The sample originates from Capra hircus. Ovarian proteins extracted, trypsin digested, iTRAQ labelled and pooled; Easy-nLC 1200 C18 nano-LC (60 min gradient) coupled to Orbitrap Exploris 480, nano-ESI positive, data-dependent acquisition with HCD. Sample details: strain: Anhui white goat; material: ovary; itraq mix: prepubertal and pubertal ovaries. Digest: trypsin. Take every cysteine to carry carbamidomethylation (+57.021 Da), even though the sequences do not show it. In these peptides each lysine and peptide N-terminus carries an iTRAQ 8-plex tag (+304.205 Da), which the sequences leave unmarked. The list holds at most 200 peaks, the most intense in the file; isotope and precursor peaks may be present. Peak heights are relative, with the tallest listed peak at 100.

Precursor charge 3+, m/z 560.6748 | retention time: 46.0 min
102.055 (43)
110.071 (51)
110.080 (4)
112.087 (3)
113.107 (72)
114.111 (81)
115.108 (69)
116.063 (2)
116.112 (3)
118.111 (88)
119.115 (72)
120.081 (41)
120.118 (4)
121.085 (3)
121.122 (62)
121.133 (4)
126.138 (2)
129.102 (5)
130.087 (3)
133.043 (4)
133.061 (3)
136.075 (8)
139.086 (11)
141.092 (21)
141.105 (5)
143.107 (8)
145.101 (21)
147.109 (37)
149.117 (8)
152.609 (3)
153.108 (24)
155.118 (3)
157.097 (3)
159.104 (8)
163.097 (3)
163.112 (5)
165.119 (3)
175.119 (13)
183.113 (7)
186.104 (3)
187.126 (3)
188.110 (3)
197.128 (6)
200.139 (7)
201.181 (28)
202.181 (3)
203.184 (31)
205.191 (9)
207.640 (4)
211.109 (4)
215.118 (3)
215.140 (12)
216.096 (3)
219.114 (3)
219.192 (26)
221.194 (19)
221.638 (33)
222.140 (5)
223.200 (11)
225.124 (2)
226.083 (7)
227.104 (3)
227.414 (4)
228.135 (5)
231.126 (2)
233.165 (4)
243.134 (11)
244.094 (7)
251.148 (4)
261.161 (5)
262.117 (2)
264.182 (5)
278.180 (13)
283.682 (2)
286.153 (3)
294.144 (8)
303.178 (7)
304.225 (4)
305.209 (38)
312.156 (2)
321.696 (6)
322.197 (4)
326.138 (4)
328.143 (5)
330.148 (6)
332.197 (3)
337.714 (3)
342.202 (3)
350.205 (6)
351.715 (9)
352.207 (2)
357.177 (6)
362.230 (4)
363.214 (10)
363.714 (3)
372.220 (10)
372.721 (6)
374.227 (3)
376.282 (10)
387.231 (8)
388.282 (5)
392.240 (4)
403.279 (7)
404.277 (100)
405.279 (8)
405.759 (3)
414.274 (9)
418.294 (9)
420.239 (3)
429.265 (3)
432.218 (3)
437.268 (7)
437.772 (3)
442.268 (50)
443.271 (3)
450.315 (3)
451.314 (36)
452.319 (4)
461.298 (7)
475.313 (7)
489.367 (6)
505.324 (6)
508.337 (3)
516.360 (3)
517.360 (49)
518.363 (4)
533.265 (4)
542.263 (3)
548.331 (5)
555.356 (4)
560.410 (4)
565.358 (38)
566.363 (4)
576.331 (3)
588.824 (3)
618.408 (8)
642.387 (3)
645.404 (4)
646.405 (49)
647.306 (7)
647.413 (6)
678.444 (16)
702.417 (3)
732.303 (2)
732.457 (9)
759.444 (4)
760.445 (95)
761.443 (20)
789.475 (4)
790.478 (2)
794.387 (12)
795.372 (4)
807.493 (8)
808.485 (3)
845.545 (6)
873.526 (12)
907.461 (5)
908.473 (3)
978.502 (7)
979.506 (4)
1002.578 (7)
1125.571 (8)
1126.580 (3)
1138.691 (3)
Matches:
#1 VLENIELNK (high, 99%)
Mods: only the fixed ones
Molecular formula: C61[13C]14H130N18[15N]2O22
Monoisotopic mass: 1679.0079 Da
Intensity explained: 51%
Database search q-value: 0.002
Precursor neutral mass: 1679.003 Da
Order not fixed by the main ion series: none
Labelled peaks: 451.314 is y1; 565.358 is y2; 678.444 is y3; 807.493 is y4; 404.277 is b1; 517.360 is b2; 646.405 is b3; 760.445 is b4; 873.526 is b5; 1002.578 is b6; 548.331 is y2-NH3; 789.475 is y4-H2O; 376.282 is a1; 489.367 is a2; 618.408 is a3; 357.177 is internal LEN; 102.055 is immonium E; 305.209 is cleaved tag; 113.107 is reporter ion; 114.111 is reporter ion; 115.108 is reporter ion; 116.112 is reporter ion; 118.111 is reporter ion; 119.115 is reporter ion; 120.118 is reporter ion; 121.122 is reporter ion; 405.279 is b1 isotope; 452.319 is y1 isotope; 518.363 is b2 isotope; 566.363 is y2 isotope; 647.413 is b3 isotope; 761.443 is b4 isotope; 790.478 is y4-H2O isotope
Probable second peptide in the scan: HIFALFNTEQR, charge 3, m/z 560.64; its peaks: 175.119 is y1; 432.218 is y3; 533.265 is y4; 555.356 is b2; 647.306 is y5; 702.417 is b3; 907.461 is y7